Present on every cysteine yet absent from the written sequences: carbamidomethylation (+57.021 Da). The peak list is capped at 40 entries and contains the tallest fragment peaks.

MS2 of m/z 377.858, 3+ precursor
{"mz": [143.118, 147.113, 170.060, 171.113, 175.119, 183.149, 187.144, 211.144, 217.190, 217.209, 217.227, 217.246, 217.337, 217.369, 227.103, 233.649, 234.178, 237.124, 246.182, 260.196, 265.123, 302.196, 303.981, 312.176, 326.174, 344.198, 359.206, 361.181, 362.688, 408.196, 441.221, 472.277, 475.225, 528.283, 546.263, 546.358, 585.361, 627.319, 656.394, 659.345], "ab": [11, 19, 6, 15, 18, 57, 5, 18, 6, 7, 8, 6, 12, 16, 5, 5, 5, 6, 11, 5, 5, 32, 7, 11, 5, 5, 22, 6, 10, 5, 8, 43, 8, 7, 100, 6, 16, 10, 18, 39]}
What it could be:
* M[+15.9949]FLPSVEHR: probable, 90%
PTMs: oxidation on M1
Monoisotopic mass: 1130.5543 Da
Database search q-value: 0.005
From protein: Exosome complex component 10 (EXOSC10, E1BMZ5)
Protein positions: 745-753
Neutral mass: 1130.552 Da
Order taken from the database: M1-L3, S5-V6
Fragment ions: 175.12 (y1 +R), 312.18 (y2 +H), 441.22 (y3 +E), 627.32 (y5 +SV), 362.69 (y6^2 +P), 408.20 (b3 +M[+15.9949]FL), 344.20 (b3-64), 528.28 (b5-64)

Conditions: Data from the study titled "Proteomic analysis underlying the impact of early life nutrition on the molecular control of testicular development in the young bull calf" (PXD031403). The sample was prepared from Bos taurus. The sample: material: testes parenchyma. Digestion enzyme: trypsin. Precursors were fragmented using HCD; instrument: Q Exactive.